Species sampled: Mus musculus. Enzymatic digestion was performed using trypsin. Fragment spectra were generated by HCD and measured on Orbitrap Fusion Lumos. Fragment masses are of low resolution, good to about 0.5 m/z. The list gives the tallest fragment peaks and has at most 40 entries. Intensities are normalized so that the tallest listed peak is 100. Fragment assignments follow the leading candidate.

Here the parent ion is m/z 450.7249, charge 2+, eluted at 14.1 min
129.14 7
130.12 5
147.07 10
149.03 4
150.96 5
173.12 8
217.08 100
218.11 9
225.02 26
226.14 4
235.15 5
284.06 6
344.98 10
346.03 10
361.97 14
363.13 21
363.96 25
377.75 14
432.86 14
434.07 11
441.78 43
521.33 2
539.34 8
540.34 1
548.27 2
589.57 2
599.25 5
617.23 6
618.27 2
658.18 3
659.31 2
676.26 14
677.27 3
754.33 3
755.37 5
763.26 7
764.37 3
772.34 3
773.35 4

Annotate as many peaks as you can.
- y1 +K, 147.07
- y2 +H, 284.06
- y5 +SPA, 539.34
- y6 +H, 676.26
- y7 +S, 763.26
- b2 +HS, 225.02
- b3 +H, 361.97
- b6 +SPA, 617.23
- b7 +H, 754.33
- b7(2+), 377.75
- y6-18, 658.18
- b6-18, 599.25
- prec-18(2+), 441.78
- y5+i, 540.34
- b6+i, 618.27
- y6+i, 677.27
- y7+i, 764.37

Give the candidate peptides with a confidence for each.
HSHSPAHK
Estimated probability: 0.99
Not ruled out: none close

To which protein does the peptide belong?
Teneurin-4 (Tenm4, Q3UHK6), residues 1275 to 1282.

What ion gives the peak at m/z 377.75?
The ion at m/z 377.75 is b7(2+), corresponding to the first 7 residues (HSHSPAH), charge 2+.

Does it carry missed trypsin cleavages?
None present.